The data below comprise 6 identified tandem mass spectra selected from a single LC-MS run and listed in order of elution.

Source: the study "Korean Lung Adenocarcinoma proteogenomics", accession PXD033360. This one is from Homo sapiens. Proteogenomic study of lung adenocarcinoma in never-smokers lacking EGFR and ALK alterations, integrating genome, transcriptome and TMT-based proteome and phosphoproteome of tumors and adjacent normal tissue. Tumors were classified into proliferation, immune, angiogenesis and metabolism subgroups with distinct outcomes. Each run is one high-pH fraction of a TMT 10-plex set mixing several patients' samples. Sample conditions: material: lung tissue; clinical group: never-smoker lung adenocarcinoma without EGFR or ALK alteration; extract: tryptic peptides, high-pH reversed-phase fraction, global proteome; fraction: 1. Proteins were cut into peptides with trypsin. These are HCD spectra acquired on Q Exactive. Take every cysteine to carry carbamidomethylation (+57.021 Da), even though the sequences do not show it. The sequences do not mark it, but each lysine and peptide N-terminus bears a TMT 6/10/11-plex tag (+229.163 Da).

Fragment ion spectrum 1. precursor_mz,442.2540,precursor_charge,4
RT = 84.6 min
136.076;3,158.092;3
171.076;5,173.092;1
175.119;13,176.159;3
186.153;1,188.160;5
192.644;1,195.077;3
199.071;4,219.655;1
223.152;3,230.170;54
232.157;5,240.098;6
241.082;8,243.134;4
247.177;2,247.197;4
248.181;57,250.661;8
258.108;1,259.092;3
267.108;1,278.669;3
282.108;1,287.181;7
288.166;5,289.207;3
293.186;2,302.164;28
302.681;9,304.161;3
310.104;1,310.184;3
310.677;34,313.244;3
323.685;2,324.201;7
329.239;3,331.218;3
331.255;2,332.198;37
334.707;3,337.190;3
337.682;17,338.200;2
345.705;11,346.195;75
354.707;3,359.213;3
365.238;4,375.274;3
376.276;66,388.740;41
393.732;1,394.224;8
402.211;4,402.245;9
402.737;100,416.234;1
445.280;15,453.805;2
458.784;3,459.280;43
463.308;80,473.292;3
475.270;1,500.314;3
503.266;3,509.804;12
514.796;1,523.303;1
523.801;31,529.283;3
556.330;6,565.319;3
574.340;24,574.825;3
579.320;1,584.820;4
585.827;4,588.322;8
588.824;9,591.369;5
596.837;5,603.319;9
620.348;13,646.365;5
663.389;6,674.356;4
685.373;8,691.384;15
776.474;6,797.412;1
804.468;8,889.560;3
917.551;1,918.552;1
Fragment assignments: 376.28: y_1 +K, 463.31: y_2 +S, 232.16: y_2 2+, 591.37: y_3 +Q, 620.35: b_3 +RD(-18.01)H, 310.68: b_3 2+, 691.38: b_4 +A, 346.20: b_4 2+, 804.47: b_5 +L, 402.74: b_5 2+, 917.55: b_6 +L, 459.28: b_6 2+, 523.80: b_7 2+ +E, 588.32: b_8 2+ +E, 223.15: y_2-H2O 2+, 574.34: y_3-NH3, 287.18: y_3-H2O 2+, 565.32: y_8-NH3 2+, 603.32: b_3-NH3, 302.16: b_3-NH3 2+, 674.36: b_4-NH3, 337.19: b_4-H2O 2+, 337.68: b_4-NH3 2+, 393.73: b_5-H2O 2+, 394.22: b_5-NH3 2+, 514.80: b_7-H2O 2+, 579.32: b_8-H2O 2+, 663.39: a_4, 776.47: a_5, 889.56: a_6, 240.10: internal EQ-H2O, 241.08: internal EE-H2O, 243.13: internal LE, 258.11: internal EQ, 259.09: internal EE, 230.17: tag ion, 588.82: b_8 2+ isotope, 918.55: b_6 isotope
First choice: RD(-18.01)HALLEEQSK (0.85)
Protein: Alpha-actinin-4 (ACTN4, O43707) | Stretches of unproven order: R1-H3

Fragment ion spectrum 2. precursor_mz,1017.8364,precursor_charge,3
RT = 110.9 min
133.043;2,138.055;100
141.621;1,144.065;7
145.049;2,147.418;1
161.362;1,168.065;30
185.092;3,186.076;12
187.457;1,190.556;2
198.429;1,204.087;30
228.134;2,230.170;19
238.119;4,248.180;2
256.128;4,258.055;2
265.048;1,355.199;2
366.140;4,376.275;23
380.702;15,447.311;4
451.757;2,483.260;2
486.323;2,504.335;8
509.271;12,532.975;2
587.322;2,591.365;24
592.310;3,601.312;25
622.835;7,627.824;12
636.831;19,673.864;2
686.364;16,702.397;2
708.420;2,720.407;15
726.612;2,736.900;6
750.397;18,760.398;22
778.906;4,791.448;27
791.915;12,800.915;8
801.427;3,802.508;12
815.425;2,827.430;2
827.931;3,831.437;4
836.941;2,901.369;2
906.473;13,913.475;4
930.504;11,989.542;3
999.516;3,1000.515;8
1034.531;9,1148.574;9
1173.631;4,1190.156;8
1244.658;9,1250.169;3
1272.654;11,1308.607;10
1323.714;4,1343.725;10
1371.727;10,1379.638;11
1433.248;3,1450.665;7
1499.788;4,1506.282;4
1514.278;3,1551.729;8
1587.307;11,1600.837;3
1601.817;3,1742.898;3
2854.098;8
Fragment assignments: 376.28: y_1 +K, 504.34: y_2 +Q, 591.37: y_3 +S, 720.41: y_4 +E, 791.45: y_5 +A, 906.47: y_6 +D, 1034.53: y_7 +Q, 1148.57: y_8 +N, 1308.61: y_9 +C, 1379.64: y_10 +A, 1450.67: y_11 +A, 1551.73: y_12 +T, 760.40: b_4, 380.70: b_4 2+, 831.44: b_5 +A, 930.50: b_6 +V, 509.27: b_7 2+ +S, 601.31: b_9 2+ +PS, 1272.65: b_10 +A, 636.83: b_10 2+, 1371.73: b_11 +V, 686.36: b_11 2+, 1499.79: b_12 +Q, 750.40: b_12 2+, 1600.84: b_13 +T, 800.92: b_13 2+, 1742.90: b_15 +AA, 486.32: y_2-H2O, 702.40: y_4-H2O, 913.48: b_6-NH3, 999.52: b_7-H2O, 1000.52: b_7-NH3, 592.31: b_9-H2O 2+, 627.82: b_10-H2O 2+, 791.92: b_13-H2O 2+, 827.43: b_14-H2O 2+, 827.93: b_14-NH3 2+, 1244.66: a_10, 1343.73: a_11, 185.09: internal SP, 228.13: internal VQ, 238.12: internal PSA-H2O, 256.13: internal PSA, 355.20: internal AVSP, 133.04: imm. C(cam), 230.17: tag ion
First choice: RCVDAVSPSAVQTAACNQDAESQK picked at isotope +1 (0.99)
Protein: Macrophage mannose receptor 1 (MRC1, P22897) | Stretches of unproven order: R1-D4, P8-S9

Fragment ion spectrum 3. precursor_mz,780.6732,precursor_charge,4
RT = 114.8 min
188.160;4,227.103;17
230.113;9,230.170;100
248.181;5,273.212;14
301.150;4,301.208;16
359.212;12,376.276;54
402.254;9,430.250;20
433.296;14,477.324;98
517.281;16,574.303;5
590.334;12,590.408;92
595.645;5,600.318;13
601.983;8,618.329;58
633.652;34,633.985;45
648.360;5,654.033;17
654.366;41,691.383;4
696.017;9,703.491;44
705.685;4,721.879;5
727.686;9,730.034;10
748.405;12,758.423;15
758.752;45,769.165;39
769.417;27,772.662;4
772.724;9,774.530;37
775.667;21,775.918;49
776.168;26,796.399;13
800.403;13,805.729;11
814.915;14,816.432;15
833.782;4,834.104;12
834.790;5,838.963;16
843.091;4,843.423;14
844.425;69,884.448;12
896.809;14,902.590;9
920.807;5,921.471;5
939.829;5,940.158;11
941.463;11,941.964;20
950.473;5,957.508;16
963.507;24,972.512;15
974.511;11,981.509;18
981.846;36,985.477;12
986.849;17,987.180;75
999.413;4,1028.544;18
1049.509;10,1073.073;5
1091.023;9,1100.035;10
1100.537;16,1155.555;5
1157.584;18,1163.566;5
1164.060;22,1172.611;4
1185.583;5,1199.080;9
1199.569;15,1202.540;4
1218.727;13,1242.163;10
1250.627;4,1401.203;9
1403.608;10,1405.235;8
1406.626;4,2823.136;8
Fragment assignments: 376.28: y_1 +K, 477.32: y_2 +T, 590.41: y_3 +L, 703.49: y_4 +I, 774.53: y_5 +A, 902.59: y_6 +Q, 1218.73: y_9 +SQT, 654.03: y_15 3+, 758.42: y_18 3+ +IAE, 833.78: y_20 3+ +PE, 301.21: b_1 +A, 430.25: b_2 +E, 517.28: b_3 +S, 618.33: b_4 +T, 844.43: b_6 +PE, 957.51: b_7 +I, 1028.54: b_8 +A, 1157.58: b_9 +E, 633.65: b_15 3+, 843.09: b_21 3+, 600.32: b_4-H2O, 941.46: b_15-NH3 2+, 1163.57: b_19-NH3 2+, 1199.08: b_20-NH3 2+, 273.21: a_1, 402.25: a_2, 590.33: a_4, 816.43: a_6, 775.67: precursor-NH3 4+, 227.10: internal PE, 230.11: internal QT, 301.15: internal TQA, 230.17: tag ion, 633.99: b_15 3+ isotope, 654.37: y_15 3+ isotope, 758.75: y_18 3+ isotope, 775.92: precursor-NH3 4+ isotope, 776.17: precursor-NH3 4+ 2nd isotope, 843.42: b_21 3+ isotope, 941.96: b_15-NH3 2+ isotope, 1164.06: b_19-NH3 2+ isotope
First choice: AESTPEIAEQRGERDSQTQAILTK picked at isotope +3 (0.90); or AESTPEIAEQ(+0.98)RGERDSQTQAILTK picked at isotope +2 (0.05)
Protein: COP9 signalosome complex subunit 1 (GPS1, Q13098) | Stretches of unproven order: P5-E6, Q10-D15, S16-T18

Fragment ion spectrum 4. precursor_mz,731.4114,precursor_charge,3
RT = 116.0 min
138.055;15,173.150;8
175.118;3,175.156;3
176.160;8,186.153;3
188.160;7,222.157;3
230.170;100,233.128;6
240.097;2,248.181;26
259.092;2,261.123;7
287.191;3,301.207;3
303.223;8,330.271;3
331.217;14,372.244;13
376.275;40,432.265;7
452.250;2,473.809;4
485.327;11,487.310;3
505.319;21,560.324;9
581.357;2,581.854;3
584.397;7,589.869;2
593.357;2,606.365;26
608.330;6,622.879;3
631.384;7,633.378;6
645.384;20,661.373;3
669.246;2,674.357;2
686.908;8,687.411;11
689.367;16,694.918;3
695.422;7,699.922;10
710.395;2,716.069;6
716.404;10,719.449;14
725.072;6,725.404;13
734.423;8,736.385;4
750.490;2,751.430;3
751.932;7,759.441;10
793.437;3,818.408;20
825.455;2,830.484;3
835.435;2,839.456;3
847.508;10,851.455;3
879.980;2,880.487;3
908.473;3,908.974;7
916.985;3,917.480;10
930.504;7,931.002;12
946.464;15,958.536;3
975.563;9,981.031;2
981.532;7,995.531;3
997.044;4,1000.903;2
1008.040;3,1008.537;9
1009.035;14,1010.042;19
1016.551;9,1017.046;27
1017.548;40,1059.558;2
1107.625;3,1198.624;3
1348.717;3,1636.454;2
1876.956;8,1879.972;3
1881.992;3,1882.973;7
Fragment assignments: 376.28: y_1 +K, 505.32: y_2 +E, 606.37: y_3 +T, 719.45: y_4 +I, 847.51: y_5 +Q, 975.56: y_6 +Q, 622.88: y_8 2+ +LR, 686.91: y_9 2+ +Q, 751.43: y_10 2+ +E, 879.98: y_12 2+ +QE, 930.50: y_13 2+ +T, 331.22: b_1 +T, 432.27: b_2 +T, 560.32: b_3 +Q, 689.37: b_4 +E, 818.41: b_5 +E, 946.46: b_6 +Q, 1059.56: b_7 +L, 608.33: b_8 2+ +R, 736.39: b_10 2+ +QQ, 487.31: y_2-H2O, 830.48: y_5-NH3, 958.54: y_6-NH3, 1198.62: b_8-NH3, 303.22: a_1, 661.37: a_4, 725.07: precursor-NH3 3+, 230.17: tag ion, 687.41: y_9 2+ isotope, 725.40: precursor-NH3 3+ isotope, 751.93: y_10 2+ isotope, 880.49: y_12 2+ isotope, 931.00: y_13 2+ isotope
First choice: TTQEEQLRQQITEK picked at isotope +2 (0.99)
Protein: Nucleoprotein TPR (TPR, P12270) | Stretches of unproven order: none

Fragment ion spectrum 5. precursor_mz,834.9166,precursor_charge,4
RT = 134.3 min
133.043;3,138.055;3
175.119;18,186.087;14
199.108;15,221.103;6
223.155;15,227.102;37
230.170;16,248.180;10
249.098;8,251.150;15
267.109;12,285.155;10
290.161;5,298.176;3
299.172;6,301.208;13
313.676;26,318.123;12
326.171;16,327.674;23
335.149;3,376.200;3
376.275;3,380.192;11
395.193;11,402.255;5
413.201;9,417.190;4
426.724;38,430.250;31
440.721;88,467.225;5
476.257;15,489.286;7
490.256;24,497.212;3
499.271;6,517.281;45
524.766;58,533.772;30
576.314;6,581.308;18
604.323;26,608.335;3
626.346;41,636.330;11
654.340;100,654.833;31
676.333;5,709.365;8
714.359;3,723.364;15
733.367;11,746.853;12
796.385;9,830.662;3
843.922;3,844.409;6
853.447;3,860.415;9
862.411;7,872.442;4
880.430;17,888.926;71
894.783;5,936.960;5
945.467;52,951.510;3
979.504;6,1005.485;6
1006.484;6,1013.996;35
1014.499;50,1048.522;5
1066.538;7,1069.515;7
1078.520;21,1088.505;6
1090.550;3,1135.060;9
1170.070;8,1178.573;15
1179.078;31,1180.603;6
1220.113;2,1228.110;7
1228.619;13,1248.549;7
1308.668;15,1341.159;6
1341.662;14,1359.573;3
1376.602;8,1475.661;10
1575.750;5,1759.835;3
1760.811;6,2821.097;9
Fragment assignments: 175.12: y_1 +R, 335.15: y_2 +C, 604.32: y_5 +GLV, 733.37: y_6 +E, 862.41: y_7 +E, 746.85: y_12 2+, 796.39: y_13 2+ +V, 860.42: y_14 2+ +Q, 888.93: y_15 2+ +G, 945.47: y_16 2+ +L, 1014.00: y_17 2+ +H, 676.33: y_17 3+, 1078.52: y_18 2+ +E, 1135.06: y_19 2+ +I, 1178.57: y_20 2+ +S, 1228.11: y_21 2+ +V, 1341.16: y_23 2+ +PE, 301.21: b_1 +A, 430.25: b_2 +E, 517.28: b_3 +S, 654.34: b_4 +H, 327.67: b_4 2+, 376.20: b_5 2+ +P, 880.43: b_6 +E, 440.72: b_6 2+, 979.50: b_7 +V, 490.26: b_7 2+, 1066.54: b_8 +S, 533.77: b_8 2+, 1308.67: b_10 +IE, 654.83: b_10 2+, 723.36: b_11 2+ +H, 872.44: b_14 2+ +LGQ, 318.12: y_2-NH3, 417.19: y_3-NH3, 1088.51: y_9-NH3, 1248.55: y_10-NH3, 1376.60: y_11-NH3, 1475.66: y_12-NH3, 1759.84: y_15-NH3, 936.96: y_16-NH3 2+, 1005.49: y_17-NH3 2+, 1069.52: y_18-H2O 2+, 1170.07: y_20-NH3 2+, 499.27: b_3-H2O, 636.33: b_4-H2O, 1048.52: b_8-H2O, 524.77: b_8-H2O 2+, 581.31: b_9-H2O 2+, 714.36: b_11-H2O 2+, 1228.62: b_20-NH3 2+, 402.26: a_2, 489.29: a_3, 626.35: a_4, 951.51: a_7, 186.09: internal GQ, 199.11: internal PE-CO, 223.16: internal HL-CO, 227.10: internal PE, 249.10: internal EH-H2O, 251.15: internal HL, 267.11: internal EH, 285.16: internal GQV, 299.17: internal LGQ, 326.17: internal PEV, 380.19: internal IEH, 413.20: internal PEVS, 467.23: internal SIEH, 133.04: imm. C(cam), 230.17: tag ion, 1014.50: y_17 2+ isotope, 1179.08: y_20 2+ isotope, 1341.66: y_23 2+ isotope
First choice: AESHPEVSIEHLGQVVQCSREEGLVCR picked at isotope +2 (0.99)
Protein: Mucin-5AC (MUC5AC, P98088) | Stretches of unproven order: V16-R20, G23-V25

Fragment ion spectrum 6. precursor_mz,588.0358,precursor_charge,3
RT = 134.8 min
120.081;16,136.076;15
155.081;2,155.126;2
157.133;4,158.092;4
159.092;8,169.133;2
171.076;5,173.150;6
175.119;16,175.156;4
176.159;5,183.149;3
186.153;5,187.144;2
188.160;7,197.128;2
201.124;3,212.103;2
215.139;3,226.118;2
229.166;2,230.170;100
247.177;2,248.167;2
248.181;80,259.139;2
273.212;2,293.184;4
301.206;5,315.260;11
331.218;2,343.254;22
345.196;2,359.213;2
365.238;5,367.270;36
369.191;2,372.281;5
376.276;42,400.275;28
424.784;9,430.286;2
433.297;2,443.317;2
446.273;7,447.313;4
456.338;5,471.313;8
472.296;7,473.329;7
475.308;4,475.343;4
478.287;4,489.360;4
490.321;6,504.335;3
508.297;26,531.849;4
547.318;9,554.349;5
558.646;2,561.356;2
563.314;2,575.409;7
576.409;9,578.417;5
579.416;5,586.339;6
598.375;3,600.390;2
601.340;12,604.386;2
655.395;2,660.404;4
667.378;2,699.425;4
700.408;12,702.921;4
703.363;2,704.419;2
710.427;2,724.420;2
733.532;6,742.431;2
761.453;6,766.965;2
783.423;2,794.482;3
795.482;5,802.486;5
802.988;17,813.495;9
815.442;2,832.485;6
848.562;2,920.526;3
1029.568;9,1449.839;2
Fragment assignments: 376.28: y_1 +K, 733.53: y_2 +K, 367.27: y_2 2+, 848.56: y_3 +N(+0.98), 424.78: y_3 2+, 475.31: y_4 2+ +T, 531.85: y_5 2+ +L, 710.43: y_8 2+ +EEV, 343.25: b_1 +L, 472.30: b_2 +E, 601.34: b_3 +E, 700.41: b_4 +V, 813.50: b_5 +L, 1029.57: b_7 +TN(+0.98), 795.48: b_5-H2O, 315.26: a_1, 230.17: tag ion
First choice: LEEVLTN(+0.98)KK (0.99)
Protein: Glutathione S-transferase omega-1 (GSTO1, P78417) | Stretches of unproven order: none